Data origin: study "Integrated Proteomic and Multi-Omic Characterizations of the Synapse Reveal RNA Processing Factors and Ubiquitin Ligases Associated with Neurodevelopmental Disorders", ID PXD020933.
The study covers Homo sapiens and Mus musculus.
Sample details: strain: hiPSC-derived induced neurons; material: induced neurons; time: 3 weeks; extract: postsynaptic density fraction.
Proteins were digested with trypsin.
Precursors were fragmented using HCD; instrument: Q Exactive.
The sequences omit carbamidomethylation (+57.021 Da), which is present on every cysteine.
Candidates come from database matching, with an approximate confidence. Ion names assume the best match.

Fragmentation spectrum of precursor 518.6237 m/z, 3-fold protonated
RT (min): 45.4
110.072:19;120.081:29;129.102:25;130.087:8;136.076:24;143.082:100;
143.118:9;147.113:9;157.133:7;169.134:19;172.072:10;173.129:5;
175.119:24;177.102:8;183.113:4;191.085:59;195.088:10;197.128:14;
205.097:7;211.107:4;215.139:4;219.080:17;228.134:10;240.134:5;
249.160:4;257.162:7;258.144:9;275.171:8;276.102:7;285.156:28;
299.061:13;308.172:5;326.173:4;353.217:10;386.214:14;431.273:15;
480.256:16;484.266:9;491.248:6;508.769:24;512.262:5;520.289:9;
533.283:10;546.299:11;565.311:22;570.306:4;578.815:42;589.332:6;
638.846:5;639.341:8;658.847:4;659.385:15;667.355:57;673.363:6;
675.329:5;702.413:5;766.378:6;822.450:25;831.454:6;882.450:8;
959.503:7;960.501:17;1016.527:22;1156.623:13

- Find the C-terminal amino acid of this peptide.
  Lysine, i.e. K.

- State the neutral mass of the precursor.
  A neutral mass of 1552.849 Da follows from (m/z − 1.00728) × 3.

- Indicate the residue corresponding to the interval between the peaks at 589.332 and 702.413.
  Taking the difference yields 113.081, in agreement with leucine or isoleucine (L/I), residue mass 113.084.

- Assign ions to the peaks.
  147.113 → y(1) +K
275.171 → y(2) +Q
589.332 → y(5) +AKD
702.413 → y(6) +L
831.454 → y(7) +E
960.501 → y(8) +E
1156.623 → y(10) +PV
578.815 → y(10)++
228.134 → b(2) +IN
285.156 → b(3) +G
129.102 → y(1)-H2O
130.087 → y(1)-NH3
258.144 → y(2)-NH3
570.306 → y(10)-NH3++
211.107 → b(2)-NH3
257.162 → a(3)

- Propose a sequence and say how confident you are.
  INGIPVEELAKDQK, secure
Further peaks fit a co-eluting peptide: SMGFIGHYLDQKR, charge 3, m/z 517.93; its peaks: y(1) 175.119, b(2) 219.080, b(3) 276.102, y(3) 431.273, y(4) 546.299, y(5) 659.385, y(6) 822.450, y(7) 959.503, y(8) 1016.527